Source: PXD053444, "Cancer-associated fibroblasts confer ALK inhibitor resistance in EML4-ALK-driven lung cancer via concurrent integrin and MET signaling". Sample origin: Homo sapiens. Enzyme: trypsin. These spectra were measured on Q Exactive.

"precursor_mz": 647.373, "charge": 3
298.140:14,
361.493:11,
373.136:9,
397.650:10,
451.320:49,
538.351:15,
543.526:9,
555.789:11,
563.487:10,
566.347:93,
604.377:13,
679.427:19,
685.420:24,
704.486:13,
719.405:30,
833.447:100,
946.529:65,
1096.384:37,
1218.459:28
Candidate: (+304.21)-WLDNILDSLDK(+304.21) [99%]
Calculated mass: 1939.0912 Da
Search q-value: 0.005
Species: Homo sapiens
Explained peaks: 451.320 is y1 +K(+304.21), 566.347 is y2 +D, 679.427 is y3 +L, 604.377 is b2 +(+304.21)-WL, 719.405 is b3 +D, 833.447 is b4 +N, 946.529 is b5 +I